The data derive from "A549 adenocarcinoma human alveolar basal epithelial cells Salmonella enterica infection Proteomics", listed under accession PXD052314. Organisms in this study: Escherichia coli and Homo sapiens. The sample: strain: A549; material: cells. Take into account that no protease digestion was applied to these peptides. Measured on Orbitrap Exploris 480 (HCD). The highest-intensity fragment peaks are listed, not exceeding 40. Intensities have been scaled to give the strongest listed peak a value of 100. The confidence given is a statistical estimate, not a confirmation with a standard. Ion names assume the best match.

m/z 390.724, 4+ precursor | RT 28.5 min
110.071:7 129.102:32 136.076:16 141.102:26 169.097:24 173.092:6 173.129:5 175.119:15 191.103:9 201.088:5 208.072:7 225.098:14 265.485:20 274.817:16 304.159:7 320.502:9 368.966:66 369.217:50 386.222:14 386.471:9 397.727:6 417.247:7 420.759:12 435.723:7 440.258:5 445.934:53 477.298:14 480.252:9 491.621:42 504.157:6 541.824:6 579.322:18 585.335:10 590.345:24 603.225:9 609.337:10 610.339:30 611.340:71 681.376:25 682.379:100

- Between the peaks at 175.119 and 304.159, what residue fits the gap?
  The match is glutamate (E): gap 129.040, residue mass 129.043.

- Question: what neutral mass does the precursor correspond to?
  1558.867 Da, the result of (m/z minus 1.00728) times 4.

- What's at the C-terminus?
  R (arginine).

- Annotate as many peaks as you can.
  y1 +R = 175.119; y2 +E = 304.159; y3 +L = 417.247; y5 +PA = 585.335; y7^2 +VR = 420.759; y8^2 +L = 477.298; y9^2 +E = 541.824; y10^2 +P = 590.345; y11^3 +R = 445.934; y12^3 +H = 491.621; y12^4 = 368.966; b2 +SH = 225.098; b3^2 +R = 191.103; precursor-H2O^4 = 386.222; precursor-NH3^4 = 386.471; H immonium = 110.071; y12^4 M+1 = 369.217

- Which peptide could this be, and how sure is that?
  1) SHRPELVRPALER (prob. 99%)